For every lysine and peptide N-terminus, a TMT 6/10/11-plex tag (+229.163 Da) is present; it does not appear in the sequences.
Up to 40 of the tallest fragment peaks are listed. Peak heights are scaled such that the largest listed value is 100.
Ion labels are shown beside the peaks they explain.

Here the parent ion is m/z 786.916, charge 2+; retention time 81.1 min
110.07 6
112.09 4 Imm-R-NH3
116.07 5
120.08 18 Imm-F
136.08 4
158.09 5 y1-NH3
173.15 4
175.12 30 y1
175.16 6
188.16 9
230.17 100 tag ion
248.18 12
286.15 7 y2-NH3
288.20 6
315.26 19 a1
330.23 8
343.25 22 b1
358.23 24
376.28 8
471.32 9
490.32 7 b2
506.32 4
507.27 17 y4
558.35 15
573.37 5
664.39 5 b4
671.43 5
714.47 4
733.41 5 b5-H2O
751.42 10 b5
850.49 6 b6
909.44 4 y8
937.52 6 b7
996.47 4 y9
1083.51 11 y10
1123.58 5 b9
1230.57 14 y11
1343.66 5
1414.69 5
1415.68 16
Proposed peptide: LFSSSVSEGFQR
Match probability: 0.99
Not ruled out: none close
Mods: only the fixed ones
Elemental formula: C67[13C]4H110N17[15N]O22
Calculated mass: 1571.8147 Da
Intensity explained: 65%
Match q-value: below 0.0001
From protein: Endoplasmic reticulum membrane adapter protein XK (XK, P51811)
Location: 379-390
Species: Homo sapiens
Order taken from the database: F10-Q11

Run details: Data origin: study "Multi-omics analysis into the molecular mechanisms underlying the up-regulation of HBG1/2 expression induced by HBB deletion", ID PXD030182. This sample is of Homo sapiens origin. The sample: strain: HUDEP2; material: cells; mixed conditions: wild type and HBB knockout. Digested with trypsin. How were the spectra acquired? On LTQ Orbitrap, using HCD.